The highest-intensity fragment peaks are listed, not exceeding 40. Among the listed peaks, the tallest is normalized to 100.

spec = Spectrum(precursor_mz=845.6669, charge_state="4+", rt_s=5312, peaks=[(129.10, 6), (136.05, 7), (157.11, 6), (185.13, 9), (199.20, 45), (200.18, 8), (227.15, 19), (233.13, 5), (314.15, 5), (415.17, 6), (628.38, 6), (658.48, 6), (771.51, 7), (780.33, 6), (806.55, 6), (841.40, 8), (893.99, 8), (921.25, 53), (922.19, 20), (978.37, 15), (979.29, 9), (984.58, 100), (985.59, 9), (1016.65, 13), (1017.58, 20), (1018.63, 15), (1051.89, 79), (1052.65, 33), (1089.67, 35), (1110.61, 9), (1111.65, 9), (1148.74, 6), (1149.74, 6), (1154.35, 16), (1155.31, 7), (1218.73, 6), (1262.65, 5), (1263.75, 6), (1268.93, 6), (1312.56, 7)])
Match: ILSDPSDDTKGFFDPNTHENLTYLQLLER with an M+1 precursor
Probability: 70%
Other contenders: ILSDPSDDTKGFFDPNTHEN[+0.9840]LTYLQLLER (10%); ILSDPSDDTKGFFDPN[+0.9840]THENLTYLQLLER (10%); other (10%)
Assigned peaks for the first candidate: y25+++ = 984.58, y17++ or y27+++ = 1051.89, y15++ = 921.25, a2+ = 199.20, y28+++ = 1089.67, y8-H2O+ = 1017.58, b2+ = 227.15, y19++ = 1154.35, y8-H2O+ M+1 = 1018.63, y16++ or y25-H2O+++ = 978.37, y26-H2O+++ = 1016.65, b11-H2O+ = 1111.65, immonium Y = 136.05, y6+ = 771.51, y5+ = 658.48, y1-H2O+ = 157.11, y21++ = 1268.93, y9+ = 1148.74, y10+ = 1262.65, b3+ = 314.15

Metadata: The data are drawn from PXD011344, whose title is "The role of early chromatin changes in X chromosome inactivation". Biological source: Mus musculus. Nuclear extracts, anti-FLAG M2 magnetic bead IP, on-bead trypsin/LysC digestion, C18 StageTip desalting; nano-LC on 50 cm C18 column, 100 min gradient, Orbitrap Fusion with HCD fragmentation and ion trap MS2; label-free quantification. Conditions of this sample: strain: TX1072 female embryonic stem cell line or derived clone; material: embryonic stem cell nuclear extract; extract: anti-FLAG immunoprecipitation, on-bead digest. The digesting enzyme was trypsin. Peptides were fragmented with HCD and the spectra were recorded on Orbitrap Fusion. The fragment scans are low resolution (about ±0.5 m/z).